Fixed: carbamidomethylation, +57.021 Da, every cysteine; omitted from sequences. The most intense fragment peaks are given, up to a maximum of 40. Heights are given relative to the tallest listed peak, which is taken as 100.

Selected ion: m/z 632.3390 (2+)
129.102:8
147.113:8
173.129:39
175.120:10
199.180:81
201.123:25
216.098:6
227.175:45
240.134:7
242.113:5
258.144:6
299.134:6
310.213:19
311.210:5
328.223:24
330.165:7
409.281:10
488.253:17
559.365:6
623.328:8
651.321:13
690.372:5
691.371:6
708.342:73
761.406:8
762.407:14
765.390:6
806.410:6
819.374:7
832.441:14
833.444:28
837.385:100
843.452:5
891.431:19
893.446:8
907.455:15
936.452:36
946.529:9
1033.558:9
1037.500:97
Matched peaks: 175.12 [y1] | 488.25 [y5] | 651.32 [y6] | 708.34 [y7] | 837.39 [y8] | 936.45 [y9] | 1037.50 [y10] | 227.18 [b2] | 328.22 [b3] | 833.44 [b8] | 819.37 [y8-18] | 310.21 [b3-18] | 409.28 [b4-18] | 199.18 [a2] | 623.33 [parent-18^2] | 173.13 [internal-TV-28] | 201.12 [internal-TV] | 330.17 [internal-TVE]
Proposed peptide: LITVEGYGNAAR - very strong, 99%
Molecular formula: C55H90N16O18 | Precursor error: +1.2 ppm | Intensity explained: 78% | Bond coverage: 8 of 11 | Measured neutral mass: 1262.663 Da | Residues the ladder does not order: N9-A11

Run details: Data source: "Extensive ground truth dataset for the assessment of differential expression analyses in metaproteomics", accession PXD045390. enzyme=trypsin. MS instrument: Orbitrap Exploris 480 | fragmentation: HCD.